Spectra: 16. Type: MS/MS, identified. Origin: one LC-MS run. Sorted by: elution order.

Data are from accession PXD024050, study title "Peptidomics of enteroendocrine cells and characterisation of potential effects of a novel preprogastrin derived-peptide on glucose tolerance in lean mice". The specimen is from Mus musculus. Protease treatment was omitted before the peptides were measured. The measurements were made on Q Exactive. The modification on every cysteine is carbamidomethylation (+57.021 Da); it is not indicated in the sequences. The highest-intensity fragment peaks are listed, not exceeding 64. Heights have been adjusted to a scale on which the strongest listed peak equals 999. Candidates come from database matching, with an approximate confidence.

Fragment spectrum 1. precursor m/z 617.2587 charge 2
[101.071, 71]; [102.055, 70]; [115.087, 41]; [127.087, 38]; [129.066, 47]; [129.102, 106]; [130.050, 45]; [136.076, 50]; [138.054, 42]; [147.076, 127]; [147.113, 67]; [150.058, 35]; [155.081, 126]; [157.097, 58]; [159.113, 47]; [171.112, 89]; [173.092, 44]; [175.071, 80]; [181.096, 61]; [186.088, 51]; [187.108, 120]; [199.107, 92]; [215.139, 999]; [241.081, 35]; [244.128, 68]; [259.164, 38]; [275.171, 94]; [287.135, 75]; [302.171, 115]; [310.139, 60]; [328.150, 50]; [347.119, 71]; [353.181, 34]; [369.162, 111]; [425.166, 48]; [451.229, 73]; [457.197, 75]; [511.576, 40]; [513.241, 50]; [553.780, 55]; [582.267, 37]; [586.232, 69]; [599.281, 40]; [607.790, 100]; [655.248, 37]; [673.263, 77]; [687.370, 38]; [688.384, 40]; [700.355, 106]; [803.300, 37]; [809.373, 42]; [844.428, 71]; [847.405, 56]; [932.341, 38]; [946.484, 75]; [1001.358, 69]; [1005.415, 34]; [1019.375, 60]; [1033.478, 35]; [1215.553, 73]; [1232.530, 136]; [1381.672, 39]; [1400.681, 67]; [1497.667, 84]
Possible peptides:
  SSGDPTEEESPV (90%)
Bonds covered: 5 of 11
Protein: Monocarboxylate transporter 1 (Slc16a1, P53986)
Species: Mus musculus
Assignments:
215.139 y2
147.076 a2
302.171 y3
175.071 b2
673.263 internal PTEEES
347.119 b4
102.055 immonium E
1001.358 b10-H2O
586.232 internal PTEEE
1019.375 b10
310.139 internal PTE-H2O
328.150 internal PTE
932.341 b9
803.300 b8

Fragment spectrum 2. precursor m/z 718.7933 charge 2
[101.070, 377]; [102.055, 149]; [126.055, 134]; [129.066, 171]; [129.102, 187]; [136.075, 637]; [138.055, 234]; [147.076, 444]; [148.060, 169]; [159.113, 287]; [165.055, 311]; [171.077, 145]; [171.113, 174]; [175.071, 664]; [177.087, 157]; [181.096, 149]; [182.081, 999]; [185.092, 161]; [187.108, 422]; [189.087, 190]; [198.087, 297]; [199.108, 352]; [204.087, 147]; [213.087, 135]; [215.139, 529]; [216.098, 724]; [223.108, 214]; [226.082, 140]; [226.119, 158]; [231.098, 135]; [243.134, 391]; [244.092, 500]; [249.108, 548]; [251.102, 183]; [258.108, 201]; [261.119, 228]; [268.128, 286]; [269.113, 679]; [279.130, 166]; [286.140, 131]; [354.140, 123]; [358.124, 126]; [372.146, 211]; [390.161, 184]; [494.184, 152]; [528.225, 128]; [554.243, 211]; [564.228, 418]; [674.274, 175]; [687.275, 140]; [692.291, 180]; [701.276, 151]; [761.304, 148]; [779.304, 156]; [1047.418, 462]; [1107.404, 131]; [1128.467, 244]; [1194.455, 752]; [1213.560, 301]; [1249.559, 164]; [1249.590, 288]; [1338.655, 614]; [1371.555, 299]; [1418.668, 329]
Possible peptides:
  SSSQPTSYDQSSY (90%)
Bonds covered: 4 of 12
Protein: RNA-binding protein EWS (Ewsr1, Q61545)
Species: Mus musculus
Assignments:
182.081 y1
269.113 y2
175.071 b2
136.075 immonium Y
244.092 b3-H2O
1047.418 y9
147.076 a2
564.228 internal PTSYD
101.070 immonium Q
268.128 internal PTS-H2O
372.146 b4-H2O
390.161 b4
251.102 y2-H2O
692.291 internal PTSYDQ
494.184 internal SYDQ
286.140 internal PTS

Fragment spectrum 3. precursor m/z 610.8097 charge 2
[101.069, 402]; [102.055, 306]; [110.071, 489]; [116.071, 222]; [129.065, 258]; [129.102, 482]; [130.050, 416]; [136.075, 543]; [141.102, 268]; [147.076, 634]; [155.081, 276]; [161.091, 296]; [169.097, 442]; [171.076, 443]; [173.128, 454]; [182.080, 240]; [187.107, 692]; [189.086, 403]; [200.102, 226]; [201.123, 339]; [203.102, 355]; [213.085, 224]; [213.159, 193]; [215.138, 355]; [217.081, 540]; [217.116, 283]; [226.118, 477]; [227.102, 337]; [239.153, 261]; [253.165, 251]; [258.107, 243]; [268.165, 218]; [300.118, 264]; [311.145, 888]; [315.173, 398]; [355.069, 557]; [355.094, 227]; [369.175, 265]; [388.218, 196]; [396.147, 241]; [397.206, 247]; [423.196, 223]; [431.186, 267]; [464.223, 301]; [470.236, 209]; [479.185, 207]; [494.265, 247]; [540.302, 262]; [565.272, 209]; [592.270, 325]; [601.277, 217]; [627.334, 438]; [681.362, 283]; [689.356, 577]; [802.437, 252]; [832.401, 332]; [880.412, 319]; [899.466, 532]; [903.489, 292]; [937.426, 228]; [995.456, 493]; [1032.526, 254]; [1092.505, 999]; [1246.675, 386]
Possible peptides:
  TSETLSQAGQKA (90%)
Bonds covered: 4 of 11
Protein: Tumor protein D52 (Tpd52, Q62393)
Species: Mus musculus
Assignments:
689.356 y7
171.076 b2-H2O
189.086 b2
101.069 immonium Q
201.123 y2-NH3
102.055 immonium E
161.091 a2
903.489 y9
300.118 b3-H2O
1032.526 y10
802.437 y8
601.277 b6-H2O

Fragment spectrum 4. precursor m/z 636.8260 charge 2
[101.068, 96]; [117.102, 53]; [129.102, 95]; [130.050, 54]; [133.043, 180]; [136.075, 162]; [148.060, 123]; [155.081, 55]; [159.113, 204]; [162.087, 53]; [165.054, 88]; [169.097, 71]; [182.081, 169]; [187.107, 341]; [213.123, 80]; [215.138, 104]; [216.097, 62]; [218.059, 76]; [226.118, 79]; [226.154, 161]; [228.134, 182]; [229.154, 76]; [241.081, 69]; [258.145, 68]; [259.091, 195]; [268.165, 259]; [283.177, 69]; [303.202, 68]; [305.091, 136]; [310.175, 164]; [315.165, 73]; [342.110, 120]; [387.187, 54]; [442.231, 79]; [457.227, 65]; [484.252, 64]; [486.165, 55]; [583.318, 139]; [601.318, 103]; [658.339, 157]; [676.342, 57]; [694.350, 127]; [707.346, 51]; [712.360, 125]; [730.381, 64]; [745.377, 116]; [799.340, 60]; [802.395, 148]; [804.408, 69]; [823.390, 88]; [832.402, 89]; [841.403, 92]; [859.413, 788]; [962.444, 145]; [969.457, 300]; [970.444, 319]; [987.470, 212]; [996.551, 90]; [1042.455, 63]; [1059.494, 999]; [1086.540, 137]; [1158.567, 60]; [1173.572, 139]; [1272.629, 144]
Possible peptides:
  VSVQGGSGPKVEE (99%)
Bonds covered: 10 of 12
Protein: Diacylglycerol O-acyltransferase 1 (Dgat1, Q9Z2A7)
Species: Mus musculus
Assignments:
859.413 y9
187.107 b2
970.444 y10-NH3
969.457 y10-H2O
268.165 b3-H2O
987.470 y10
159.113 a2
259.091 y2-H2O
228.134 internal VQ
226.154 internal PK
658.339 y6
802.395 y8
1173.572 y12
1086.540 y11
148.060 y1
745.377 y7
601.318 y5
841.403 y9-H2O
996.551 b11
315.165 internal SVQ
169.097 b2-H2O
283.177 internal GPK
155.081 internal GP
130.050 y1-H2O

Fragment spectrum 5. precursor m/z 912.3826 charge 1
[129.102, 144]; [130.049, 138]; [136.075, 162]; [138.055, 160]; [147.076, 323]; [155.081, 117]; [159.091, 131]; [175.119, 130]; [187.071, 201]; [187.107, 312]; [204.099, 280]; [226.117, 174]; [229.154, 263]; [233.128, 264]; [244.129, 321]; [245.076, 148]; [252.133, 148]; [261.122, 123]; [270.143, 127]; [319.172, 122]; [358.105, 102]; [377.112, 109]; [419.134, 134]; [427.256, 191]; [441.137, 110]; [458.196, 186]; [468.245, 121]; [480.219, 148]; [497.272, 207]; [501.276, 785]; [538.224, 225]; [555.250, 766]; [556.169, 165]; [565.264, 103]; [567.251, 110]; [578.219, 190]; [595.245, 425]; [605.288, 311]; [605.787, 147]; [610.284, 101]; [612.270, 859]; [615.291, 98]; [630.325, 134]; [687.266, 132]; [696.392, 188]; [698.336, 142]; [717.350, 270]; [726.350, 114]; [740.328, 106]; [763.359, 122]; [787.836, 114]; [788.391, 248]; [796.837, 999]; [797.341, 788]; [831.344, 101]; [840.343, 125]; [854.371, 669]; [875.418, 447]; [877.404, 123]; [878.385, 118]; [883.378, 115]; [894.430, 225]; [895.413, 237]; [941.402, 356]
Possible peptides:
  GPGPGGDGGGGGA (90%)
Bonds covered: 5 of 12
Protein: T-cell leukemia homeobox protein 1 (Tlx1, P43345)
Species: Mus musculus
Assignments:
595.245 b8
147.076 y2
204.099 y3
538.224 b7
155.081 b2
567.251 a8

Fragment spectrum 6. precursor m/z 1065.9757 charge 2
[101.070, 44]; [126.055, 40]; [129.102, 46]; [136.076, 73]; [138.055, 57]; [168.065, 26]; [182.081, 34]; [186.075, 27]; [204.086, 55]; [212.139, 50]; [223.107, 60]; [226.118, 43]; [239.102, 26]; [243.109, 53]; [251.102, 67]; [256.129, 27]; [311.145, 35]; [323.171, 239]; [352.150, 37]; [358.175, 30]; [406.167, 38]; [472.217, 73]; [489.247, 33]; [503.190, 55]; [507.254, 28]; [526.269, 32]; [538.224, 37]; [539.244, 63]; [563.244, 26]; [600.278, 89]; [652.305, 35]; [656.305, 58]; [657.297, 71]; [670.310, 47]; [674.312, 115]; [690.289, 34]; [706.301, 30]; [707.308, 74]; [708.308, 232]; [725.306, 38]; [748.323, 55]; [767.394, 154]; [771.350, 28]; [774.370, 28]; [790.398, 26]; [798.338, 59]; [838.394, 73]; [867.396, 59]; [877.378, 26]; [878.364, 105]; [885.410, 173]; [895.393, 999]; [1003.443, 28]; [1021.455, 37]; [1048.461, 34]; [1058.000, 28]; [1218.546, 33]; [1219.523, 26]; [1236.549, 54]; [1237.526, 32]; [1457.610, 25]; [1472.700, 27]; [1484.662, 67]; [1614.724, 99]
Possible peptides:
  SYTPPQPSYSQPPYNQGGY (99%)
Bonds covered: 9 of 18
Protein: Heterogeneous nuclear ribonucleoprotein U-like protein 1 (Hnrnpul1, Q8VDM6)
Species: Mus musculus
Assignments:
895.393 y8
323.171 internal PPQ
674.312 b6
878.364 y8-NH3
600.278 internal PPYNQ
472.217 internal PPYN
136.076 immonium Y
657.297 internal PPYNQG
251.102 b2
223.107 a2
798.338 y7
656.305 b6-H2O
1236.549 b11
243.109 internal NQ
101.070 immonium Q
226.118 internal PQ
1021.455 b9
538.224 y5
352.150 b3
182.081 y1
1218.546 b11-H2O
358.175 internal PPY
1003.443 b9-H2O
507.254 internal PPQPS
239.102 y2
563.244 internal PSYSQ
1219.523 b11-NH3

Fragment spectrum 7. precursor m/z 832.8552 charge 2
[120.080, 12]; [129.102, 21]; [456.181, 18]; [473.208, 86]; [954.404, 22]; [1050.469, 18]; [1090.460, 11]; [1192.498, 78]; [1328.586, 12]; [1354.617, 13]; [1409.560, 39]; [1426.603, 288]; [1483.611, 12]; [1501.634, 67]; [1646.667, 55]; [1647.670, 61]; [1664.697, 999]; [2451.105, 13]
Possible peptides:
  RGGSDGYGSGRGFGDGY (90%)
Bonds covered: 3 of 16
Protein: Heterogeneous nuclear ribonucleoproteins A2/B1 (Hnrnpa2b1, O88569)
Species: Mus musculus
Assignments:
1664.697 prec
1426.603 b15
473.208 b5
1192.498 y12
954.404 y10-H2O
1050.469 b11
456.181 b5-NH3
120.080 immonium F
1090.460 b12-NH3

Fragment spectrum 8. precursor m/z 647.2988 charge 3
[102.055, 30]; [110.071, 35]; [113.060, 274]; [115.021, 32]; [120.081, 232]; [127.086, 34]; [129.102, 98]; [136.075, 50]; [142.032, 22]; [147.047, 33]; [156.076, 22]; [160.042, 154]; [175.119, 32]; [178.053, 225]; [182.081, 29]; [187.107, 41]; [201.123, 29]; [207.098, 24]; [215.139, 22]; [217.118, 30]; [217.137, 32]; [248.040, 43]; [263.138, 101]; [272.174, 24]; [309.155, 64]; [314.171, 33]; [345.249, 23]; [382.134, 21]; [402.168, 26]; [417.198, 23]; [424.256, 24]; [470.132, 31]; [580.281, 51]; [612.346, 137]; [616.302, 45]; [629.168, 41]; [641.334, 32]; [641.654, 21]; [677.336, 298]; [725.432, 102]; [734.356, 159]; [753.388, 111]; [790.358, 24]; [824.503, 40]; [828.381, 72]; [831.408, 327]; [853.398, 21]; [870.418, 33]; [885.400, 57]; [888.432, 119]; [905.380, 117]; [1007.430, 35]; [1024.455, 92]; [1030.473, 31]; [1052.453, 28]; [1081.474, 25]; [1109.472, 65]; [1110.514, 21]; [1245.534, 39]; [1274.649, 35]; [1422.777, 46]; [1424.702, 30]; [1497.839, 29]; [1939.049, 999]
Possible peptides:
  FGDSRGGGGNFGPGPGSNFR (90%)
Bonds covered: 7 of 19
Protein: Heterogeneous nuclear ribonucleoproteins A2/B1 (Hnrnpa2b1, O88569)
Species: Mus musculus
Assignments:
831.408 y8
677.336 y6
120.081 immonium F
734.356 y7
888.432 y9
905.380 b10
1024.455 a11
1109.472 b12
309.155 internal GPGP
580.281 y5
1245.534 b14-H2O
870.418 y9-H2O
175.119 y1
1052.453 b11
1081.474 a12
Another precursor seems to contribute: RVLQDLVNDGPDDRPAGT/3 at m/z 646.66, with b5 612.346, y6 616.302, b6 725.432, y8 828.381, y9 885.400

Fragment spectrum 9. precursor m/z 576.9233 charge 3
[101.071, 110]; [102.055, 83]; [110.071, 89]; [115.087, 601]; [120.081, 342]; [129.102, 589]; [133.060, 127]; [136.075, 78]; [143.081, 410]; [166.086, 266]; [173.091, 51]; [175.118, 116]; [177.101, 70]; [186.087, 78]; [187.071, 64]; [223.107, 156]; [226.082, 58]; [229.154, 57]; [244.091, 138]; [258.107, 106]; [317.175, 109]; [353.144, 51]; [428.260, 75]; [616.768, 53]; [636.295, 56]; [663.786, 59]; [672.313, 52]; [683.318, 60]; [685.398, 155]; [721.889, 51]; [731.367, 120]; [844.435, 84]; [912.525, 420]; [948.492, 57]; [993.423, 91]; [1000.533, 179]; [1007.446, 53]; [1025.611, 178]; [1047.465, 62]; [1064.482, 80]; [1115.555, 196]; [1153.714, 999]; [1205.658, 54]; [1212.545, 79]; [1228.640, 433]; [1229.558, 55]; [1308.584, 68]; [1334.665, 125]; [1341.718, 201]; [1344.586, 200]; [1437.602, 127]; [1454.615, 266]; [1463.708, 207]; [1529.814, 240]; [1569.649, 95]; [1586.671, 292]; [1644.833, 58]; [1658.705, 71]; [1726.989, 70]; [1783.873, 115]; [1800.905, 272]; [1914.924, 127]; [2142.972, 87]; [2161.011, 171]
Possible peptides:
  AADQNGGGGRHNWGQGF (90%)
Bonds covered: 5 of 16
Protein: Derlin-1 (Derl1, Q99J56)
Species: Mus musculus
Assignments:
115.087 a2
143.081 b2
120.081 immonium F
1586.671 y15
166.086 y1
1454.615 y14-NH3
223.107 y2
101.071 immonium Q
258.107 b3
1569.649 y15-NH3
110.071 immonium H
663.786 y13-NH3²⁺
1229.558 y12

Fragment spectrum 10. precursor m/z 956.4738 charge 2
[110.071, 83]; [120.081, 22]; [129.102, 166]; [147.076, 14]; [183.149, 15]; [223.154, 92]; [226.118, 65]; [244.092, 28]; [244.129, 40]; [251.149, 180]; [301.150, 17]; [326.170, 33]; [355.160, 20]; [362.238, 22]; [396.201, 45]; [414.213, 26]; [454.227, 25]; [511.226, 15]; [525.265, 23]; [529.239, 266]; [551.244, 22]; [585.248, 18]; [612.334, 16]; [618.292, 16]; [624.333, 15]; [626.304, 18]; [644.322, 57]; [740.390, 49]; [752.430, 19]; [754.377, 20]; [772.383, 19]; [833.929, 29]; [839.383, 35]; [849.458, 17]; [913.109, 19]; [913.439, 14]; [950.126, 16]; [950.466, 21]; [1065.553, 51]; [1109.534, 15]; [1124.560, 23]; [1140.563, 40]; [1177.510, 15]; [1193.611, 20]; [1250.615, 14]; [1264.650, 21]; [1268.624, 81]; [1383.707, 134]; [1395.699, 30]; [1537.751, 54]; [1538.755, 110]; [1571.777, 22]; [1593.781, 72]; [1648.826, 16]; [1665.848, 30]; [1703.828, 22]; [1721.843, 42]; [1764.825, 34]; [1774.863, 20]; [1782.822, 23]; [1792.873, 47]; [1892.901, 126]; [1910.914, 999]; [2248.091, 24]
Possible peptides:
  HLYDPKLGTDQPLDQAT (99%)
Bonds covered: 10 of 16
Protein: Calponin-1 (Cnn1, Q08091)
Species: Mus musculus
Assignments:
529.239 b4
251.149 b2
1383.707 y13
223.154 a2
110.071 immonium H
1268.624 b11
1593.781 b14
644.322 y6
1792.873 b16
396.201 b3-H2O
1721.843 b15
1140.563 b10
326.170 internal PLD
414.213 b3
454.227 internal DQPL
525.265 internal PLDQA
1703.828 b15-H2O
1774.863 y16
754.377 b6
772.383 y7
301.150 y3-H2O
849.458 b7-H2O
612.334 internal PKLGTD
511.226 b4-H2O
1250.615 b11-H2O

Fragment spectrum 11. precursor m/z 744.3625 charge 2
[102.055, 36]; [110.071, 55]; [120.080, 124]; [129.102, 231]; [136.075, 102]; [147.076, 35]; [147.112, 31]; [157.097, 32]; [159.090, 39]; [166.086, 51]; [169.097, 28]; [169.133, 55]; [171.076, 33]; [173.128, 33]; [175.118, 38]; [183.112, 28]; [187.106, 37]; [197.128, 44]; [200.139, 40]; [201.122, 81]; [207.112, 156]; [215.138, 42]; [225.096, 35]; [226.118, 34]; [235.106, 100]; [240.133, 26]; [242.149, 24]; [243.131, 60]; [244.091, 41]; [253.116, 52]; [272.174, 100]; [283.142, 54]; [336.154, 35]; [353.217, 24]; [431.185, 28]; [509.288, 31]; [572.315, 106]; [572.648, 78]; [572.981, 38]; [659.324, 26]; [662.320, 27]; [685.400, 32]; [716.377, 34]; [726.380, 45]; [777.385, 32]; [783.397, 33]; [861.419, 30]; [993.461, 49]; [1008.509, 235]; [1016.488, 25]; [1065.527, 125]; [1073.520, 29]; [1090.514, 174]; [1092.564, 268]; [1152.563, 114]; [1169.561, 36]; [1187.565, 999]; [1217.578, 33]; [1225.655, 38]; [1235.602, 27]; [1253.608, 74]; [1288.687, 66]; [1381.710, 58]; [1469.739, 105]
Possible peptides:
  SFTSGPGARISSSSF (99%)
Bonds covered: 8 of 14
Protein: Keratin, type II cytoskeletal 8 (Krt8, P11679)
Species: Mus musculus
Assignments:
1008.509 y10
207.112 a2
1065.527 y11
120.080 immonium F
1152.563 y12
235.106 b2
1253.608 y13
253.116 y2
166.086 y1
336.154 b3
226.118 internal PGA
783.397 y7
1217.578 b13-H2O
861.419 b9
1235.602 b13

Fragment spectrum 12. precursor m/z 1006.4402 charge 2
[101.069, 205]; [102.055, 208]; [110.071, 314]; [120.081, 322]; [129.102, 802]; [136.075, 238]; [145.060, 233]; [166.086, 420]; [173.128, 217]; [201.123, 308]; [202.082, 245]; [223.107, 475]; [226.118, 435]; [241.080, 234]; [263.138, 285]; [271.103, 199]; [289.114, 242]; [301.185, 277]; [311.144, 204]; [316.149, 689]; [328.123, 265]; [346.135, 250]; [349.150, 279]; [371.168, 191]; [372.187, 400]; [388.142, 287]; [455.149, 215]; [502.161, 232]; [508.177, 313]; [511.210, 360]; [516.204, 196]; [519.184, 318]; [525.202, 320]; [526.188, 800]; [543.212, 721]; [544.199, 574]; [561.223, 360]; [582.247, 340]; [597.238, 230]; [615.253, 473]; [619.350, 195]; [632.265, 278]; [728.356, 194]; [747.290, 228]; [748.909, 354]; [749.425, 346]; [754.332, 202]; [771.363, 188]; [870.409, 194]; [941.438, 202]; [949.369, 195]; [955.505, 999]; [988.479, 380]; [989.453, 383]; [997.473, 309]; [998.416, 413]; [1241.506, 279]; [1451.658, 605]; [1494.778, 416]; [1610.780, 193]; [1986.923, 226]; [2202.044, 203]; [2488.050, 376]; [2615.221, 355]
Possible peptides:
  SGSNSGAPLGWGSASNAGSGSGF (90%)
Bonds covered: 9 of 22
Protein: TAR DNA-binding protein 43 (Tardbp, Q921F2)
Species: Mus musculus
Assignments:
543.212 b7-H2O
1451.658 y16
544.199 b7-NH3
223.107 y2
226.118 internal GAP
166.086 y1
998.416 y12
511.210 y6
561.223 b7
582.247 y7
120.081 immonium F
349.150 y4-H2O
1241.506 y14
328.123 b4-H2O
346.135 b4
202.082 internal GSG
289.114 internal SNS
145.060 b2
754.332 b9-NH3
271.103 internal SNS-H2O
771.363 b9

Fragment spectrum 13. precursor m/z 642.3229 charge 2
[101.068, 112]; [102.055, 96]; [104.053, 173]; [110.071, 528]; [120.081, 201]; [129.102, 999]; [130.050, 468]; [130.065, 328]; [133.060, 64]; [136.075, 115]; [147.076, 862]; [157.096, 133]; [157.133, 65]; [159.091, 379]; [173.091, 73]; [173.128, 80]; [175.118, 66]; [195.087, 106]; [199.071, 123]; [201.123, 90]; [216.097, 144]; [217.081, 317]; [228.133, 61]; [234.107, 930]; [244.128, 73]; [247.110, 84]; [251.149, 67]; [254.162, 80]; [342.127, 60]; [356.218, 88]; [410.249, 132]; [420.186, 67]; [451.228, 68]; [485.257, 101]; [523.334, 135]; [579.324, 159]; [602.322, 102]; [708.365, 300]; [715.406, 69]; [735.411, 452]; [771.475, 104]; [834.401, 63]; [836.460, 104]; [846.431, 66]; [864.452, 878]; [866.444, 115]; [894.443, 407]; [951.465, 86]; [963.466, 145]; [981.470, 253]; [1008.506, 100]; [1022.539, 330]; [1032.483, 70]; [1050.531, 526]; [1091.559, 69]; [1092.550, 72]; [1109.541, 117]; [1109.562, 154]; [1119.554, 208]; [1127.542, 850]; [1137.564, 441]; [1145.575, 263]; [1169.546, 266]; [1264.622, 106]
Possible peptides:
  GVPRLPDEWSQ (99%)
Bonds covered: 7 of 10
Protein: Heat shock protein beta-1 (Hspb1, P14602)
Species: Mus musculus
Assignments:
129.102 a2
234.107 y2
864.452 b8
147.076 y1
1127.542 y9
1050.531 b9
130.050 y1-NH3
735.411 b7
1137.564 b10
159.091 immonium W
1022.539 a9
217.081 y2-NH3
708.365 internal PRLPDE
1119.554 b10-H2O
579.324 internal PRLPD
1109.562 a10
216.097 y2-H2O
523.334 b5
157.096 b2
410.249 b4
1109.541 y9-H2O
836.460 a8
102.055 immonium E
254.162 internal PR
420.186 y3
342.127 internal PDE

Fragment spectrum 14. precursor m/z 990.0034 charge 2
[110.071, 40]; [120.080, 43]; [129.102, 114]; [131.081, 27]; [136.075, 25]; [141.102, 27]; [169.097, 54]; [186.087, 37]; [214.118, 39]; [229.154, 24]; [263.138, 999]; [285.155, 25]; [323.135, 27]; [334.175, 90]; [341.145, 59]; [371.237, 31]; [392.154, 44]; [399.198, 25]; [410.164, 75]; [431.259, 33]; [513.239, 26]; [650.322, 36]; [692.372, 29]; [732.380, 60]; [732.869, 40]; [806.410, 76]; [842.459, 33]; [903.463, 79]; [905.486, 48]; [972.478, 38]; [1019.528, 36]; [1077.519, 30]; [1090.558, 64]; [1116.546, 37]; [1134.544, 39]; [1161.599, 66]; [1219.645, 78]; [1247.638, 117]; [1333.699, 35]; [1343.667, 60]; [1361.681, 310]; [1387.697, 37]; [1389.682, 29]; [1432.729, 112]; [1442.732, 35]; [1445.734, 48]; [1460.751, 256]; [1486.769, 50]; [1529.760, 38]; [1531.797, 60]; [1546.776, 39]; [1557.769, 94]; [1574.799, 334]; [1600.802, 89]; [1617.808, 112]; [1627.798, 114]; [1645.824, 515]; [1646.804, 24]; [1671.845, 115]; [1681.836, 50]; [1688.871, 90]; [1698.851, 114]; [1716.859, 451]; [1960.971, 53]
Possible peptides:
  [Gln->pyro-Glu]-QAGTSKPLHSSGINVNAAPF (99%)
Bonds covered: 10 of 19
Protein: Caprin-1 (Caprin1, Q60865)
Species: Mus musculus
Assignments:
263.138 y2
1645.824 b17
1716.859 b18
1574.799 b16
1361.681 b14
1460.751 b15
1247.638 b13
1698.851 b18-H2O
1627.798 b17-H2O
1557.769 b16-NH3
1688.871 a18
334.175 y3
903.463 b9
1219.645 a13
410.164 b5-H2O
1343.667 b14-H2O
341.145 b4
169.097 internal AP
120.080 immonium F
110.071 immonium H
214.118 internal NV
1134.544 b12
972.478 b10-H2O
186.087 internal NA
1116.546 b12-H2O
1442.732 b15-H2O
1077.519 b11
323.135 b4-H2O
141.102 internal AP-CO
285.155 internal GIN
399.198 internal NVNA

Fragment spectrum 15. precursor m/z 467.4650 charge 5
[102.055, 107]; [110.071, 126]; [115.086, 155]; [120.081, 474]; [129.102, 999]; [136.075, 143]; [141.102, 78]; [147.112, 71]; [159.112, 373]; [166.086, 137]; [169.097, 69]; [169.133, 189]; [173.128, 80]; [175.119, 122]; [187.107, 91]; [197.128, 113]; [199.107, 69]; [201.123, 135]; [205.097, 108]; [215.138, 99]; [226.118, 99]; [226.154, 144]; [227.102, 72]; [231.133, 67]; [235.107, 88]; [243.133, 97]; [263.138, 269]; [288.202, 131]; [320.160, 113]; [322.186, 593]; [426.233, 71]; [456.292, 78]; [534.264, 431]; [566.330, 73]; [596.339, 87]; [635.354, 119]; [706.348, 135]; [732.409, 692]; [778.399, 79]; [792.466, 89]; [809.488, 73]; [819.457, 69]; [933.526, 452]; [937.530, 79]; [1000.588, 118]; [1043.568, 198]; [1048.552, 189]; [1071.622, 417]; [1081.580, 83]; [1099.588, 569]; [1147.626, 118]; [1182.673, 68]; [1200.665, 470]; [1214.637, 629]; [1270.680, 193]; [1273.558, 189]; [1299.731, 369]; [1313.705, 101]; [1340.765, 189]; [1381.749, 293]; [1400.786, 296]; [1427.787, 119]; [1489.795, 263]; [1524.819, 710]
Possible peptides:
  KGTPKTPVPEKAPPKAATPDFR (90%)
Bonds covered: 6 of 21
Protein: Myosin light chain kinase, smooth muscle (Mylk, Q6PDN3)
Species: Mus musculus
Assignments:
1524.819 y14
322.186 y2
1099.588 y10
120.081 immonium F
534.264 y4
706.348 y6
175.119 y1
102.055 immonium E
792.466 b8-NH3
596.339 b6-NH3
1081.580 y10-H2O
809.488 b8
566.330 internal PPKAAT
426.233 internal PEKA
169.097 b2-NH3

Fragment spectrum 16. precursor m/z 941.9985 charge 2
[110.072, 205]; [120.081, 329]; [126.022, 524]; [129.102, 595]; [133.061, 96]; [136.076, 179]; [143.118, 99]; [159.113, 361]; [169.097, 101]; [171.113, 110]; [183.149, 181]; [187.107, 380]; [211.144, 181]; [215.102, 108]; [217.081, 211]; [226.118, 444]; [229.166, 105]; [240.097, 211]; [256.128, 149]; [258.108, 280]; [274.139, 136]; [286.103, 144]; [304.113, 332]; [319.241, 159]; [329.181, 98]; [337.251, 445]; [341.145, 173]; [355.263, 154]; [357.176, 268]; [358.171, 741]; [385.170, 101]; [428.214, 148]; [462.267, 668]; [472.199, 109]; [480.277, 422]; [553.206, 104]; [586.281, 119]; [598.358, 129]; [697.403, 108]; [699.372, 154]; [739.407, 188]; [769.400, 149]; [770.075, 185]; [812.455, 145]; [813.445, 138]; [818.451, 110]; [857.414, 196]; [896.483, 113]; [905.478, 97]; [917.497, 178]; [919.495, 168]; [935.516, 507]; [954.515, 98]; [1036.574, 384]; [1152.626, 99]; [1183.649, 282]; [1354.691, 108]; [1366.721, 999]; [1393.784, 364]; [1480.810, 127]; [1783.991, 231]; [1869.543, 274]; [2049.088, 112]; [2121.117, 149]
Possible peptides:
  SVSESPLFTPVHLNSGLV (90%)
Bonds covered: 8 of 17
Protein: Mitotic interactor and substrate of PLK1 (Misp, Q9D279)
Species: Mus musculus
Assignments:
935.516 y9
1036.574 y10
187.107 b2
1393.784 y13
159.113 a2
304.113 internal SES
120.081 immonium F
1183.649 y11
110.072 immonium H
739.407 y7
256.128 b3-H2O
286.103 internal SES-H2O
274.139 b3
1480.810 y14
472.199 b5-H2O
697.403 y13²⁺
169.097 b2-H2O
385.170 b4-H2O